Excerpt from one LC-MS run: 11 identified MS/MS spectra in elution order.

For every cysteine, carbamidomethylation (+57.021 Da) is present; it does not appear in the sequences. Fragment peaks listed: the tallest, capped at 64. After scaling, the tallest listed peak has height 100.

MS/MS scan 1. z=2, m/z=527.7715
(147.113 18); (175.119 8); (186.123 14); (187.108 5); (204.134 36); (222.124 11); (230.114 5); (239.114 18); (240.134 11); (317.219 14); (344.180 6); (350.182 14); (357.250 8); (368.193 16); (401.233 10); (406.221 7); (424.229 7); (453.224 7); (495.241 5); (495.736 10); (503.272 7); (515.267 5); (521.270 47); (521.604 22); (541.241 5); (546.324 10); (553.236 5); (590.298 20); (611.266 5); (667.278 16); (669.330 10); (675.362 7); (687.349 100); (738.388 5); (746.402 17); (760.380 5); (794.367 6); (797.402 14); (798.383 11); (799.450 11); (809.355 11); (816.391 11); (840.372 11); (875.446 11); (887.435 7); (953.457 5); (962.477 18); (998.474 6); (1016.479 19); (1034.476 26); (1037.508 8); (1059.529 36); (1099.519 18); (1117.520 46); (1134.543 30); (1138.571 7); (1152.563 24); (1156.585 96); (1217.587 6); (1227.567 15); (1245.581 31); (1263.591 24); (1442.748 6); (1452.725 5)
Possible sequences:
#1 (-17.03)-QKQPPCSVK (prob. 0.99)
Bond coverage: 5 of 8
What each peak is: 687.35 y6; 590.30 y5; 147.11 y1; 368.19 b3; 797.40 y7-H2O; 350.18 b3-H2O; 240.13 b2; 798.38 y7-NH3; 222.12 b2-H2O; 809.36 b7; 669.33 y6-H2O; 344.18 y6++; 541.24 int. PPCSV
Probable co-eluting peptide: HTGKPPSEAETQIGK/3 at m/z 527.27, with 204.13 y2; 239.11 b2; 317.22 y3; 424.23 b4; 546.32 y5; 746.40 y7; 875.45 y8; 962.48 y9; 1059.53 y10; 1156.59 y11; 1263.59 b12; 1442.75 y14

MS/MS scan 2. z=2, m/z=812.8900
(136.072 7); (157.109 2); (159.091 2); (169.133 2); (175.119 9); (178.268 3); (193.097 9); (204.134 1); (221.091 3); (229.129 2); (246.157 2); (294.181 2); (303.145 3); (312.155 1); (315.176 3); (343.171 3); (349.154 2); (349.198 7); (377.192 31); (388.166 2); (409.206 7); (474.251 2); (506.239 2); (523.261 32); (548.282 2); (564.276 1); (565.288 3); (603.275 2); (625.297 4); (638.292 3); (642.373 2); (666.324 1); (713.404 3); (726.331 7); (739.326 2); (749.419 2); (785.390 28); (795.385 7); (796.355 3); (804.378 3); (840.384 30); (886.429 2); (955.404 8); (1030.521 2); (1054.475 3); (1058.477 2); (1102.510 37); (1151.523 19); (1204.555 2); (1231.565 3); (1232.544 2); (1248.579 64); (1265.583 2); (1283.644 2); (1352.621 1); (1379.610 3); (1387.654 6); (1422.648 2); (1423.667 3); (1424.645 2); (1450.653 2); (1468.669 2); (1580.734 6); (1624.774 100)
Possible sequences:
#1 GYRPPVDTTDYNAR (prob. 0.99)
Bond coverage: 12 of 13
What each peak is: 1624.77 precursor; 1248.58 y11; 1102.51 b10; 523.26 y4; 377.19 b3; 840.38 y7; 785.39 b7; 1151.52 y10; 193.10 a2; 175.12 y1; 955.40 y8; 349.20 a3; 409.21 int. PPVD; 1387.65 y12-NH3; 1231.57 y11-NH3; 1054.48 y9; 1379.61 b12; 638.29 y5; 343.17 y3-NH3; 804.38 precursor-NH3++; 221.09 b2; 1450.65 b13; 739.33 y6; 246.16 y2; 294.18 int. PPV; 229.13 y2-NH3; 1265.58 b11; 474.25 b4; 506.24 y4-NH3; 886.43 b8; 157.11 y1-H2O; 312.16 int. PVD

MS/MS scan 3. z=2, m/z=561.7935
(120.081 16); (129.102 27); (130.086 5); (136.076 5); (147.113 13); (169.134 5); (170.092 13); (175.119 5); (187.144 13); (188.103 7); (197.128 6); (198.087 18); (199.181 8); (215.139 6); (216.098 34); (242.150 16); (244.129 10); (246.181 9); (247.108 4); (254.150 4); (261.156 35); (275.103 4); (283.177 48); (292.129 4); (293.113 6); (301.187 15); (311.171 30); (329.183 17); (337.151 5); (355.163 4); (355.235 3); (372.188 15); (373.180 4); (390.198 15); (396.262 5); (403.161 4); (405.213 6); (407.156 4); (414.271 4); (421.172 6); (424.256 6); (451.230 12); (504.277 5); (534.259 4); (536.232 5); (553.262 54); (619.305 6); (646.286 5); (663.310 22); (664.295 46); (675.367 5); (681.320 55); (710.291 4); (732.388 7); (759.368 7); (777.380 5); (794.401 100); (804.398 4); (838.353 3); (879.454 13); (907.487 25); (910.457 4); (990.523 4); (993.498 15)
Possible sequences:
#1 GGTLIQYENK (prob. 0.99)
Bond coverage: 7 of 9
What each peak is: 794.40 y6; 681.32 y5; 553.26 y4; 664.30 y5-NH3; 261.16 y2; 216.10 b3; 311.17 b4-H2O; 129.10 y1-H2O; 907.49 y7; 663.31 y5-H2O; 198.09 b3-H2O; 329.18 b4; 242.15 int. IQ; 390.20 y3; 301.19 a4; 372.19 y3-H2O; 187.14 int. TL-CO; 147.11 y1; 244.13 y2-NH3; 188.10 a3; 421.17 int. QYE; 424.26 b5-H2O; 215.14 int. TL; 197.13 int. TL-H2O; 293.11 int. YE; 405.21 int. IQY; 130.09 y1-NH3; 136.08 immonium Y; 536.23 y4-NH3; 777.38 y6-NH3; 534.26 int. IQYE; 275.10 int. YE-H2O; 407.16 int. YEN; 990.52 y8-H2O; 292.13 int. QY; 403.16 int. QYE-H2O; 355.24 int. LIQ

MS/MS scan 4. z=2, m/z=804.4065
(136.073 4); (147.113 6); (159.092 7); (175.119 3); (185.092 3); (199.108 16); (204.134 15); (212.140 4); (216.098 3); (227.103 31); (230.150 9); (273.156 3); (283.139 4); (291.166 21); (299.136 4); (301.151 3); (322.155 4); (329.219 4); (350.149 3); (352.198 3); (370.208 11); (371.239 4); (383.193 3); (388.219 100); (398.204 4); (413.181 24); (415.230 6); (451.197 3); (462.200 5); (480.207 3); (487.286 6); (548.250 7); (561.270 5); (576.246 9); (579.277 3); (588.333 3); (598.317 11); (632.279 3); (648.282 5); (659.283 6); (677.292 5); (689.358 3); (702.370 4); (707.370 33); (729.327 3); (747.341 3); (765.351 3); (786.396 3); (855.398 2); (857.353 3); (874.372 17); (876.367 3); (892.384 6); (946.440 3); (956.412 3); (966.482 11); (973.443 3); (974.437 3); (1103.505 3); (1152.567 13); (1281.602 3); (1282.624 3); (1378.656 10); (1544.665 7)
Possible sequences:
#1 TKPEWYTNTVPSGK (prob. 0.99)
Bond coverage: 11 of 13
What each peak is: 388.22 y4; 227.10 int. PE; 413.18 int. PEW; 291.17 y3; 199.11 int. PE-CO; 204.13 y2; 1152.57 y10; 370.21 y4-H2O; 966.48 y9; 1378.66 y12; 576.25 int. PEWY; 230.15 b2; 159.09 immonium W; 147.11 y1; 487.29 y5; 561.27 b9++; 677.29 int. PEWYT; 136.07 immonium Y; 702.37 y7; 212.14 b2-H2O; 322.16 int. WY-CO; 786.40 y8-NH3; 350.15 int. WY; 185.09 int. PS; 588.33 y6; 273.16 y3-H2O; 1281.60 y11; 451.20 int. WYT; 480.21 int. YTNT; 1103.51 b9-H2O; 216.10 int. TN

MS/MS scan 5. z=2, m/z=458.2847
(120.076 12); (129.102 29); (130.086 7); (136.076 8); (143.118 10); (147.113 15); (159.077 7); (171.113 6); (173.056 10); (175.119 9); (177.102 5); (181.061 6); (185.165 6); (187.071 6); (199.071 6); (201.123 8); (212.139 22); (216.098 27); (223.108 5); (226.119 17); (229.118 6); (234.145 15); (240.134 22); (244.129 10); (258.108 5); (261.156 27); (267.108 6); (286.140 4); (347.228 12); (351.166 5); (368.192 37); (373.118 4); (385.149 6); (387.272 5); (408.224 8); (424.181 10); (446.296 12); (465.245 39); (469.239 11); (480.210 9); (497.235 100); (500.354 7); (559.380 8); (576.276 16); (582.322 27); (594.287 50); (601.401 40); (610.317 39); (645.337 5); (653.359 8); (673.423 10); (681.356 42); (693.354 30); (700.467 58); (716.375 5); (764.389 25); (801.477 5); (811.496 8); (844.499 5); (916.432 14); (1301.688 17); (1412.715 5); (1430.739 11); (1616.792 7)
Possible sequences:
#1 SQVTLIVR (prob. 0.99)
Bond coverage: 5 of 7
What each peak is: 700.47 y6; 601.40 y5; 216.10 b2; 175.12 y1; 811.50 y7-NH3; 500.35 y4; 199.07 b2-NH3; 387.27 y3

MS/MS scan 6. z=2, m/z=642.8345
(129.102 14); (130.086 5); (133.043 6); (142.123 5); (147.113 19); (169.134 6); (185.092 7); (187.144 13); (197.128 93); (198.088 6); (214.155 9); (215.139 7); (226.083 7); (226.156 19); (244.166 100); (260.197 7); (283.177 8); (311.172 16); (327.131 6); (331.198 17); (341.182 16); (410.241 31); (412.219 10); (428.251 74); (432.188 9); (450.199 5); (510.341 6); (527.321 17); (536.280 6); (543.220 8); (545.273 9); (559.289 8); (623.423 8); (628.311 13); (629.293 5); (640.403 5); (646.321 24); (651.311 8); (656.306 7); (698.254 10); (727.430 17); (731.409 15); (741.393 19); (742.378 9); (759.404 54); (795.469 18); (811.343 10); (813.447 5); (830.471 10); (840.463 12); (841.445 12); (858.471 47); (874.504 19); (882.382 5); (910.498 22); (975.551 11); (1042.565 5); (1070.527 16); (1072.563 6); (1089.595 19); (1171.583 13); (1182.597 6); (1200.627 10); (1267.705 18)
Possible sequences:
#1 LTCDGDLHLLK (prob. 0.99)
Bond coverage: 8 of 10
What each peak is: 197.13 b2-H2O; 910.50 y8; 147.11 y1; 795.47 y7; 1070.53 y9; 129.10 y1-H2O; 1171.58 y10; 187.14 a2; 623.42 y5; 215.14 b2; 260.20 y2; 133.04 immonium C(cam); 510.34 y4; 130.09 y1-NH3

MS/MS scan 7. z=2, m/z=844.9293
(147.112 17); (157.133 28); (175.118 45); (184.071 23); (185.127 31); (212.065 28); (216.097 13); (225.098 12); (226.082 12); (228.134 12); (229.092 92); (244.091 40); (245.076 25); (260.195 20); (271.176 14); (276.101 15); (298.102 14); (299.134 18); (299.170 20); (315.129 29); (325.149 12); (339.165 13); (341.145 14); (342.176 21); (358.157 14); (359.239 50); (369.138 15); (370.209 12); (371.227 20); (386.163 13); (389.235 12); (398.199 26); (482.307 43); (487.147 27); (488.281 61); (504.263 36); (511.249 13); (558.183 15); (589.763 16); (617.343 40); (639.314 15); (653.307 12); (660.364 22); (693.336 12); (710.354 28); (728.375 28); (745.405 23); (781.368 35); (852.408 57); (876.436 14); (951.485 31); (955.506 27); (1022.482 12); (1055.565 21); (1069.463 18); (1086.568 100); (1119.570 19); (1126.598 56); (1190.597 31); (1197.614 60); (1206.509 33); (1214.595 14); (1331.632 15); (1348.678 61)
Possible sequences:
#1 LANEAAM(+15.99)QVQLDELK (prob. 0.98)
Bond coverage: 10 of 14
What each peak is: 1126.60 y10-CH4SO; 617.34 y5; 504.26 y4; 1190.60 y10; 185.13 b2; 315.13 int. ANE; 728.38 y6-NH3; 157.13 a2; 955.51 y8-NH3; 745.41 y6; 1055.57 y9-CH4SO; 260.20 y2; 299.17 b3; 371.23 y3-H2O; 1119.57 y9; 147.11 y1; 271.18 a3; 358.16 int. LDE; 386.16 int. ANEA; 389.24 y3
Probable co-eluting peptide: NNLPSNVVAAAQNSYK/2 at m/z 845.43, with 229.09 b2; 342.18 b3; 511.25 y4; 951.49 y9; 1348.68 y13

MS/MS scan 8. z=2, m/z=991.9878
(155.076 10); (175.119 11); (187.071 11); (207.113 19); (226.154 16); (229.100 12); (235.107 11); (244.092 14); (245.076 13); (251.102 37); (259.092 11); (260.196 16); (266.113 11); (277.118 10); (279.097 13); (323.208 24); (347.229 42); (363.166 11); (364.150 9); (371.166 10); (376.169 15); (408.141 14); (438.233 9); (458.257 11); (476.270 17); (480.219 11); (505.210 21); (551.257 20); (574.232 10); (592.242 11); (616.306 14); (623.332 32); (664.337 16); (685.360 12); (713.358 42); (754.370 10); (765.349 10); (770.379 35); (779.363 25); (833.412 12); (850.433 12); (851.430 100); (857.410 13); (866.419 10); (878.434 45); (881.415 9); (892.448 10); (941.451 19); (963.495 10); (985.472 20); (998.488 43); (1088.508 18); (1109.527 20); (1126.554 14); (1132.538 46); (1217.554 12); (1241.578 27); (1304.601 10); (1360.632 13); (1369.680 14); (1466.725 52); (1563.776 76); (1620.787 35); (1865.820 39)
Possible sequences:
#1 YAQGPPKDQFPMFESLK (prob. 0.99)
Bond coverage: 14 of 16
What each peak is: 851.43 y7; 1563.78 y13; 1466.73 y12; 1132.54 b10; 998.49 y8; 347.23 y3; 713.36 int. PPKDQF; 1620.79 y14; 623.33 y5; 1241.58 y10; 323.21 int. PPK; 505.21 int. PMFE; 985.47 b9; 1109.53 y9-NH3; 207.11 a2; 476.27 y4; 226.15 int. PK; 260.20 y2; 376.17 int. FPM; 616.31 int. PKDQF; 1369.68 y11; 1126.55 y9; 244.09 int. DQ; 1360.63 b12; 857.41 b8; 833.41 y7-H2O; 229.10 int. PM; 458.26 y4-H2O; 592.24 int. PMFES; 363.17 b3; 235.11 b2; 866.42 y15-NH3++; 754.37 y6; 277.12 int. FE; 438.23 int. PPKD; 364.15 int. FES

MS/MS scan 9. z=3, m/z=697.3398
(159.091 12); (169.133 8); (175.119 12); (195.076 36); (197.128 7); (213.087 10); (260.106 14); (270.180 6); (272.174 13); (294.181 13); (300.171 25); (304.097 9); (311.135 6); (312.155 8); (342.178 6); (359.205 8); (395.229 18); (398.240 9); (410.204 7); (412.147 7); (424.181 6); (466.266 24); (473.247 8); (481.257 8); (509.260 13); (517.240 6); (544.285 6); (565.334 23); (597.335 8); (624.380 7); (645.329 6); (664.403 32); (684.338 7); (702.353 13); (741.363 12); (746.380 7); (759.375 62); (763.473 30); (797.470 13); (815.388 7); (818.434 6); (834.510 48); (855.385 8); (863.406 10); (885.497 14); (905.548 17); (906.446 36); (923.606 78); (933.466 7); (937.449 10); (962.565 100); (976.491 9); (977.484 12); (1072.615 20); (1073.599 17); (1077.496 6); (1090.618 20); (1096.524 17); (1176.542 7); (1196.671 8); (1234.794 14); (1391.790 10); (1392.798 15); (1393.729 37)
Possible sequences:
#1 LWVLDSGNNNAFGGTANPSR (prob. 0.99)
Bond coverage: 10 of 19
What each peak is: 759.38 y8; 906.45 y9; 300.17 b2; 702.35 y7; 272.17 a2; 175.12 y1; 977.48 y10; 159.09 immonium W; 741.36 y8-H2O; 359.21 y3; 473.25 y4; 684.34 y7-H2O; 645.33 y6; 342.18 y3-NH3; 544.29 y5
Probable co-eluting peptide: GDMQGAAVVVATFK/2 at m/z 697.36, with 294.18 y2; 304.10 b3; 395.23 y3; 466.27 y4; 565.33 y5; 664.40 y6; 763.47 y7; 834.51 y8; 905.55 y9; 962.57 y10

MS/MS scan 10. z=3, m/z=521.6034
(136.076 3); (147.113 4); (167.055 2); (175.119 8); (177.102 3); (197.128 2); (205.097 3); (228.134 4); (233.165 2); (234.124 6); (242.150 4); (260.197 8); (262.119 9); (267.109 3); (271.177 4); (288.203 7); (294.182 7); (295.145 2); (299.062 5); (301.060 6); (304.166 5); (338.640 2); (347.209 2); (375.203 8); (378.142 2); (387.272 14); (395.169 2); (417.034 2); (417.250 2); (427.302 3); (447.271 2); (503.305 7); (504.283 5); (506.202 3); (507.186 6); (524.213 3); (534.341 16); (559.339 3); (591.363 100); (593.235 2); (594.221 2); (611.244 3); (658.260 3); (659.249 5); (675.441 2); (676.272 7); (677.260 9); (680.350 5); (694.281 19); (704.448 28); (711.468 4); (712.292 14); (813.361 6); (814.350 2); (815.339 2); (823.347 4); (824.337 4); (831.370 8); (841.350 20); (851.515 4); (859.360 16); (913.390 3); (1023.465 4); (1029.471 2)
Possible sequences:
#1 QEHESTFLGFVLR (prob. 0.99)
Bond coverage: 10 of 12
What each peak is: 591.36 y5; 704.45 y6; 841.35 b7-H2O; 694.28 b6-H2O; 534.34 y4; 859.36 b7; 712.29 b6; 387.27 y3; 175.12 y1; 831.37 a7; 288.20 y2; 507.19 b4-NH3; 304.17 int. GFV; 271.18 y2-NH3; 851.52 y7; 177.10 int. GF-CO; 506.20 b4-H2O; 524.21 b4; 205.10 int. GF; 267.11 int. EH; 611.24 b5; 378.14 b3-NH3; 395.17 b3; 594.22 b5-NH3; 417.25 int. LGFV; 593.24 b5-H2O; 1029.47 b9

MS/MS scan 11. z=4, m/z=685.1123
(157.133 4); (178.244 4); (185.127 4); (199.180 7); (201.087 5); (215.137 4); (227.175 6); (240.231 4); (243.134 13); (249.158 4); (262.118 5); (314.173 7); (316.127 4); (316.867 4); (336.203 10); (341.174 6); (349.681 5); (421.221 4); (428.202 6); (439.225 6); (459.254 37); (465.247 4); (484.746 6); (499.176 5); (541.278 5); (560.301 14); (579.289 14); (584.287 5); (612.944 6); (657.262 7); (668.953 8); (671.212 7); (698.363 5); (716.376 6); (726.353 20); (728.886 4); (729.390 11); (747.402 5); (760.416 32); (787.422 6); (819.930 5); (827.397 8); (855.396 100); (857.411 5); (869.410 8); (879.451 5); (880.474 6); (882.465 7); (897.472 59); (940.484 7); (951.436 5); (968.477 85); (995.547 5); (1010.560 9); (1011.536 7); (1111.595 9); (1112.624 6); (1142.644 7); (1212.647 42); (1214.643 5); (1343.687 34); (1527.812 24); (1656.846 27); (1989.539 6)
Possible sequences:
#1 VVHENFEIIEALMTTIHSITPSQK (prob. 0.99)
Bond coverage: 17 of 23
What each peak is: 855.40 b7; 968.48 b8; 897.47 y8; 1212.65 y11; 459.25 y4; 1343.69 y12; 760.42 y7; 1656.85 y15; 1527.81 y14; 726.35 b6; 560.30 y5; 579.29 b5; 243.13 int. EI; 336.20 b3; 1111.60 y10; 1010.56 y9; 827.40 a7; 940.48 a8; 199.18 int. II-CO; 428.20 b7++; 227.18 int. II; 439.23 int. TIHS; 484.75 b8++; 819.93 y15-H2O++; 201.09 int. EA; 879.45 y8-H2O; 698.36 a6; 951.44 b8-NH3; 541.28 b9++; 262.12 int. NF; 215.14 int. TI; 728.89 y13++; 465.25 b4; 157.13 int. AL-CO; 185.13 int. AL

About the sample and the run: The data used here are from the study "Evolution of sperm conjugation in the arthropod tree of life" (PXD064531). The study traces how sperm conjugation evolved across arthropods and uses comparative proteomics of spermatostyles (sperm conjugate structures) from true bugs to test for molecular convergence with beetles. Spermatostyles pooled from several males were prepared in two replicate samples per species, each split into four gel slices. Sample conditions: organism: Cuerna striata; material: spermatostyles (pooled from several males); extract: SDS-PAGE gel slice, in-gel tryptic digest; fraction: gel slice 3. The digest was prepared with trypsin. The instrument in this experiment was Orbitrap Fusion Lumos.